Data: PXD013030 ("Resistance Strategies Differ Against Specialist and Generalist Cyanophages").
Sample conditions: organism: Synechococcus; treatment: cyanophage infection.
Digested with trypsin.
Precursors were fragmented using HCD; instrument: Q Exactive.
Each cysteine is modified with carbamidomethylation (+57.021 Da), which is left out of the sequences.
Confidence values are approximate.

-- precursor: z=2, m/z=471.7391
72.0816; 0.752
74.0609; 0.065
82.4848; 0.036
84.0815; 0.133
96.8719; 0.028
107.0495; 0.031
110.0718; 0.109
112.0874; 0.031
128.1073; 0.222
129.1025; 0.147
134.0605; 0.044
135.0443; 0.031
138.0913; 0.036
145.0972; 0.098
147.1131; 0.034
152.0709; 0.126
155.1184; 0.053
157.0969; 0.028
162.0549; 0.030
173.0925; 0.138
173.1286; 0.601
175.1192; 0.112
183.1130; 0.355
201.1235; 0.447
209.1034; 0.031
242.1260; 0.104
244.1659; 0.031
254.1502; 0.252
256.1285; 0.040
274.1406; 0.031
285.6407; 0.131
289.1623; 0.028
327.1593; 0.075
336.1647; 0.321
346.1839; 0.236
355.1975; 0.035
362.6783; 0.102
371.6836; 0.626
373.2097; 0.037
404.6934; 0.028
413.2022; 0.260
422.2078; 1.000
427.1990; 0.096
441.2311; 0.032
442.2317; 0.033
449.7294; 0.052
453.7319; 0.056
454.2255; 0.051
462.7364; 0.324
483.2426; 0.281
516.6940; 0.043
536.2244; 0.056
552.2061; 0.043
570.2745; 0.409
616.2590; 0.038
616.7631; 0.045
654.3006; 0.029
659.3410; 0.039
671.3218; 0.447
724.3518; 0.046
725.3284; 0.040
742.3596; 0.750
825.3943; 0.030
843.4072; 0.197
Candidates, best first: {"VTATSHGNR": "good, 90%"}
PTMs: none; Theoretical neutral mass: 941.4679 Da; Explained intensity: 84%
Explained peaks:
mz,ion
72.0816,imm V
74.0609,imm T
110.0718,imm H
112.0874,imm R-NH3
145.0972,internal TA-CO
173.0925,internal TA
173.1286,a2
175.1192,y1
183.1130,b2-H2O
201.1235,b2
242.1260,y4 2+
244.1659,a3
254.1502,b3-H2O
256.1285,internal TAT-H2O
274.1406,internal TAT
285.6407,y5 2+
289.1623,y2
327.1593,y6-H2O 2+
336.1647,y6 2+
346.1839,y3
355.1975,b4-H2O
362.6783,y7-H2O 2+
371.6836,y7 2+
373.2097,b4
413.2022,y8-H2O 2+
422.2078,y8 2+
442.2317,b5-H2O
462.7364,parent-H2O 2+
483.2426,y4
570.2745,y5
654.3006,y6-NH3
671.3218,y6
724.3518,y7-H2O
725.3284,y7-NH3
742.3596,y7
825.3943,y8-H2O
843.4072,y8